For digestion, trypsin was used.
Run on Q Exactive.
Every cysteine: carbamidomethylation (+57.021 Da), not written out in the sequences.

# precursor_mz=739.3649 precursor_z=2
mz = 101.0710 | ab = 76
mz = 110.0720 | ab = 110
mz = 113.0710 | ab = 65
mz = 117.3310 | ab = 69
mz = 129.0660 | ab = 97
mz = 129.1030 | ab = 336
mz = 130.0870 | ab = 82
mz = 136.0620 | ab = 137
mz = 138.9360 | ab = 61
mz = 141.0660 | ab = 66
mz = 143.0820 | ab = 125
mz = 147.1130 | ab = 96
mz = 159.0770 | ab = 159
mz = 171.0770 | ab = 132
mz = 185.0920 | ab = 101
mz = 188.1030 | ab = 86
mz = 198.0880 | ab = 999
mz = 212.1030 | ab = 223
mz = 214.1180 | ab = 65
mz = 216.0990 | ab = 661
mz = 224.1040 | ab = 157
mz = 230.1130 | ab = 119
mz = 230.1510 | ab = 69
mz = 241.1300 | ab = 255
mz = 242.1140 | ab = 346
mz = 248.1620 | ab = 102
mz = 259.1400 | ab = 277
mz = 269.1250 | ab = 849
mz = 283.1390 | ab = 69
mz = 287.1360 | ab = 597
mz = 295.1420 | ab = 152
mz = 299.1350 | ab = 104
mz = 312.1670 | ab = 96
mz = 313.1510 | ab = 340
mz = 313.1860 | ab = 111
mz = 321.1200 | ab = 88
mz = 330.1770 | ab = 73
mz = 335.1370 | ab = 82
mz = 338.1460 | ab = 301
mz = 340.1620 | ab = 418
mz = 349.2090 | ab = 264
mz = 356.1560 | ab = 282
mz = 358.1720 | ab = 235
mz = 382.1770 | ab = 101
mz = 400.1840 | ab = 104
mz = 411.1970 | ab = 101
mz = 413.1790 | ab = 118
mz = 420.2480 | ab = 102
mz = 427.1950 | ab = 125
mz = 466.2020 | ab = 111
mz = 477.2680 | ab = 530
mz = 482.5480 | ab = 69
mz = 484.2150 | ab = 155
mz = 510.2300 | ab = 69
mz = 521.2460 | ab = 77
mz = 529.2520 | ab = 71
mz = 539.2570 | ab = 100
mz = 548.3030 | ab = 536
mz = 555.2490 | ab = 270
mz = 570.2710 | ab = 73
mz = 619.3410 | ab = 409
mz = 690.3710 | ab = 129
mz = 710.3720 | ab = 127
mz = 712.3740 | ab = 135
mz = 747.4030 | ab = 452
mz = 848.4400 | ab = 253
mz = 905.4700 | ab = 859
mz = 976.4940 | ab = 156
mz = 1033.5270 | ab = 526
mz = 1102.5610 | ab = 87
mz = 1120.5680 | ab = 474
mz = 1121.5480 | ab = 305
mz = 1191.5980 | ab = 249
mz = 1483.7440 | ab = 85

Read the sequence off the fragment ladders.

The precursor appears at m/z 739.3649 with charge 2+; its neutral mass is 1476.715 Da.

From the C-terminus, the y series, with water plus one proton (19.018) as its origin:
y1 147.1130: +128.0952 = K
y2 248.1620: +101.0490 = T
y3 349.2090: +101.0470 = T
y4 420.2480: +71.0390 = A
y5 477.2680: +57.0200 = G
y6 548.3030: +71.0350 = A
y7 619.3410: +71.0380 = A
y8 690.3710: +71.0300 = A
y9 747.4030: +57.0320 = G
y10 848.4400: +101.0370 = T
y11 905.4700: +57.0300 = G
y12 976.4940: +71.0240 = A
y13 1033.5270: +57.0330 = G
y14 1120.5680: +87.0410 = S
y15 1191.5980: +71.0300 = A
Step from the final y ion to the whole peptide (MH+): 286.12 = a stretch that the mass alone does not identify

b-ion series, N-terminus onward, starting at 1.007 (a proton):
b ion 129.0660: +128.0587 = a gap that could be Q, or A + G
b ion 216.0990: +87.0330 = S
b ion 287.1360: +71.0370 = A
b ion 358.1720: +71.0360 = A

Reading, N- to C-terminus: [128.0587]SAASGAGTGAAAGATTK (unresolved stretches are given as masses).

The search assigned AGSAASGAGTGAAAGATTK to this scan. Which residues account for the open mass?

128.0587 Da is AG, whose residues add up to 128.059.
Total: 1476.717 Da calculated, 1476.715 Da from the precursor.

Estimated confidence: almost certain, 99%
What each peak is: 147.1130 y1, 248.1620 y2, 349.2090 y3, 420.2480 y4, 477.2680 y5, 548.3030 y6, 619.3410 y7, 690.3710 y8, 747.4030 y9, 848.4400 y10, 905.4700 y11, 976.4940 y12, 1033.5270 y13, 1120.5680 y14, 1191.5980 y15, 129.0660 b2, 216.0990 b3, 287.1360 b4, 358.1720 b5, 129.1030 y1-H2O, 130.0870 y1-NH3, 230.1510 y2-H2O, 1102.5610 y14-H2O, 198.0880 b3-H2O, 269.1250 b4-H2O, 340.1620 b5-H2O, 427.1950 b6-H2O, 484.2150 b7-H2O, 555.2490 b8-H2O, 101.0710 a2, 188.1030 a3, 259.1400 a4, 330.1770 a5, 141.0660 int. SA-H2O, 143.0820 int. AA, 159.0770 int. SA, 212.1030 int. SAA-H2O, 214.1180 int. AAA, 230.1130 int. SAA